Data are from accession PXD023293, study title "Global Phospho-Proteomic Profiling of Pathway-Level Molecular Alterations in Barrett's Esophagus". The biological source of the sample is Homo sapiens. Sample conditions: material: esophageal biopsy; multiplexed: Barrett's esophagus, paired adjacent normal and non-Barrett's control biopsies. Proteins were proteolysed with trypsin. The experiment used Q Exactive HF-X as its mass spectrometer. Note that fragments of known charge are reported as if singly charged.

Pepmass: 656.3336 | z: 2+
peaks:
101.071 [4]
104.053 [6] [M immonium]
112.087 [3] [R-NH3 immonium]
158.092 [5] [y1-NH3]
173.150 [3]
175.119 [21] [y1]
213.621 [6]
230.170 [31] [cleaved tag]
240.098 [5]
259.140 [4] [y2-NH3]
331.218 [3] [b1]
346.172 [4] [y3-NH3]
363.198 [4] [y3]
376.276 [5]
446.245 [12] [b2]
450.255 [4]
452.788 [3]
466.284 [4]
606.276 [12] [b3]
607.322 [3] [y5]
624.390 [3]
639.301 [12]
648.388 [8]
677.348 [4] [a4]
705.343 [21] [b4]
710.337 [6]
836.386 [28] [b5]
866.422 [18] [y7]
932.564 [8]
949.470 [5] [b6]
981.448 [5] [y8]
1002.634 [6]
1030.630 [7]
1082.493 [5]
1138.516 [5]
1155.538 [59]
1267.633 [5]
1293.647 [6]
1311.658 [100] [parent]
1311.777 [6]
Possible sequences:
1. (+229.16)-TDC(+57.02)VMISTR (confident)
Modified residues: a TMT 6/10/11-plex tag on the N-terminus and carbamidomethylation on C3; Mass error: +0.1 ppm; Explained intensity: 63%; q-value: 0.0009; Observed mass: 1310.653 Da; Stretches of unproven order: S7-T8